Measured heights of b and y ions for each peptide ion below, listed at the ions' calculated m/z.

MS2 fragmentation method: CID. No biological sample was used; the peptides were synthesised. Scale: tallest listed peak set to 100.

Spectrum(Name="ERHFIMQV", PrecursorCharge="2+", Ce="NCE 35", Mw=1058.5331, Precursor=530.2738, mass=np.array([246.145, 285.643, 286.151, 342.185, 377.185, 407.705, 423.210, 465.753, 471.734, 490.269, 570.278, 637.338, 683.362, 774.397, 814.403, 942.461]), int=np.array([10, 5, 10, 5, 10, 10, 5, 7, 100, 5, 7, 3, 23, 4, 23, 5]), assignment=["y2", "b4++", "b2", "b5++", "y3", "b6++", "b3", "y7++", "b7++", "y4", "b4", "y5", "b5", "y6", "b6", "b7"])

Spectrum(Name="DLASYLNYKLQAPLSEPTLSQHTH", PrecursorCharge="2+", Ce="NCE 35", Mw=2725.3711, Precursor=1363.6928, mass=np.array([394.183, 522.242, 550.251, 609.274, 663.335, 722.358, 739.388, 777.378, 823.406, 893.976, 903.967, 920.458, 940.441, 975.508, 1003.017, 1032.529, 1049.501, 1068.536, 1089.071, 1103.076, 1136.533, 1167.105, 1170.603, 1181.620, 1214.119, 1235.634, 1249.617, 1286.158, 1306.179, 1309.679, 1346.670, 1380.716, 1417.707, 1477.769, 1545.766, 1590.853, 1658.850, 1677.885, 1786.945, 1806.927, 1950.008]), int=np.array([2, 3, 4, 16, 5, 7, 3, 6, 4, 2, 14, 86, 31, 3, 1, 19, 11, 6, 4, 1, 30, 2, 10, 45, 11, 16, 22, 49, 45, 47, 100, 38, 81, 2, 7, 10, 50, 5, 25, 24, 9]), assignment=["y3", "y4", "b5", "y5", "b6", "y6", "b13++", "b7", "y7", "y16++", "b16++", "y8", "b8", "y17++", "b18++", "y18++", "y9", "b9", "y19++", "b20++", "y10", "b21++", "y20++", "b10", "y21++", "b22++", "y11", "b23++", "y23++", "b11", "y12", "b12", "y13", "b13", "y14", "b14", "y15", "b15", "y16", "b16", "y17"])

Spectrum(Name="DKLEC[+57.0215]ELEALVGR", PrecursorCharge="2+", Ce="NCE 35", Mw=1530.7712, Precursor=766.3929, mass=np.array([232.140, 244.129, 322.690, 331.209, 357.213, 444.293, 486.256, 515.330, 601.292, 644.373, 646.286, 650.826, 708.879, 757.457, 775.329, 886.499, 888.413, 1017.456, 1046.530, 1088.493, 1175.573, 1201.577, 1288.657, 1300.645, 1357.667]), int=np.array([8, 6, 5, 16, 14, 19, 14, 45, 1, 38, 8, 1, 59, 91, 4, 34, 13, 17, 100, 12, 85, 17, 61, 19, 3]), assignment=["y2", "b2", "y6++", "y3", "b3", "y4", "b4", "y5", "b10++", "y6", "b5", "b11++", "y12++", "y7", "b6", "y8", "b7", "b8", "y9", "b9", "y10", "b10", "y11", "b11", "b12"])

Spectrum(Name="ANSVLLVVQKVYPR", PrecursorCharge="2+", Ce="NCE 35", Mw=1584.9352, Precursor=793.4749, mass=np.array([272.172, 435.235, 494.801, 534.303, 551.343, 598.356, 607.885, 657.893, 662.398, 697.424, 700.935, 757.956, 889.525, 924.551, 988.594, 1052.646, 1101.678, 1151.715, 1214.762, 1314.778]), int=np.array([11, 47, 11, 32, 11, 11, 21, 11, 32, 11, 21, 5, 100, 5, 79, 5, 63, 47, 37, 21]), assignment=["y2", "y3", "y8++", "y4", "y9++", "b6", "y10++", "b12++", "y5", "b7", "y12++", "y13++", "y7", "b9", "y8", "b10", "y9", "b11", "y10", "b12"])

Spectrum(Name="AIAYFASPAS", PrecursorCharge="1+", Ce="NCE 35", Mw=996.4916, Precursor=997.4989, mass=np.array([361.172, 419.229, 566.297, 579.277, 637.334, 724.366, 742.341, 813.378, 821.419, 892.456, 926.462]), int=np.array([3, 2, 9, 9, 24, 100, 22, 10, 7, 42, 3]), assignment=["y4", "b4", "b5", "y6", "b6", "b7", "y7", "y8", "b8", "b9", "y9"])

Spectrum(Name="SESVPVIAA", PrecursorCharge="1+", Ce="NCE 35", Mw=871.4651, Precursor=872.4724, mass=np.array([274.176, 403.182, 470.297, 569.366, 599.304, 656.398, 712.388, 783.425]), int=np.array([2, 1, 100, 4, 11, 5, 29, 21]), assignment=["y3", "b4", "y5", "y6", "b6", "y7", "b7", "b8"])

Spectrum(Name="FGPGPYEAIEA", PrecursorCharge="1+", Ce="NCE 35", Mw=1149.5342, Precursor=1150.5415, mass=np.array([619.287, 748.330, 792.377, 819.367, 849.399, 932.451, 946.452, 1003.473, 1061.494]), int=np.array([6, 11, 10, 28, 2, 95, 100, 20, 70]), assignment=["b6", "b7", "y7", "b8", "y8", "b9", "y9", "y10", "b10"])

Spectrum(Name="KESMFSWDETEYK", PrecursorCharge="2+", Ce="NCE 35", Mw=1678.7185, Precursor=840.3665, mass=np.array([258.145, 310.176, 345.177, 439.219, 476.217, 529.227, 540.266, 570.737, 602.761, 621.261, 623.286, 668.282, 669.309, 685.782, 710.318, 711.798, 767.314, 776.319, 784.336, 896.397, 970.415, 1011.424, 1057.447, 1140.467, 1204.516, 1241.514, 1335.556, 1370.557, 1422.588, 1533.620, 1551.631]), int=np.array([5, 35, 4, 5, 5, 1, 27, 1, 2, 3, 22, 3, 53, 1, 11, 4, 3, 7, 43, 13, 43, 56, 100, 24, 70, 10, 22, 72, 76, 36, 51]), assignment=["b2", "y2", "b3", "y3", "b4", "y8++", "y4", "b9++", "y9++", "b10++", "b5", "y10++", "y5", "b11++", "b6", "y11++", "b12++", "y12++", "y6", "b7", "y7", "b8", "y8", "b9", "y9", "b10", "y10", "b11", "y11", "b12", "y12"])

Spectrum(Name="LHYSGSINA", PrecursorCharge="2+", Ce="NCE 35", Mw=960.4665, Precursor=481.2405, mass=np.array([204.098, 251.150, 317.182, 379.695, 404.214, 414.214, 436.717, 461.235, 501.246, 548.267, 558.267, 645.299, 711.331, 758.383, 872.426]), int=np.array([21, 3, 3, 8, 2, 6, 100, 5, 2, 2, 1, 9, 3, 45, 6]), assignment=["y2", "b2", "y3", "b7++", "y4", "b3", "b8++", "y5", "b4", "y6", "b5", "b6", "y7", "b7", "b8"])

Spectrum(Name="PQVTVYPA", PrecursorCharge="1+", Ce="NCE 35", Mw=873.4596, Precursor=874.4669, mass=np.array([325.187, 350.171, 426.235, 525.303, 649.356, 688.366, 777.414, 785.419]), int=np.array([25, 2, 11, 37, 9, 100, 32, 6]), assignment=["b3", "y3", "b4", "b5", "y6", "b6", "y7", "b7"])

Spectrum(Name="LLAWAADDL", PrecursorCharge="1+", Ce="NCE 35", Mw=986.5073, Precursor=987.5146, mass=np.array([298.213, 433.193, 484.292, 504.230, 555.329, 626.366, 690.309, 741.393, 761.346, 856.420, 874.430]), int=np.array([4, 1, 15, 14, 31, 35, 43, 37, 21, 100, 6]), assignment=["b3", "y4", "b4", "y5", "b5", "b6", "y6", "b7", "y7", "b8", "y8"])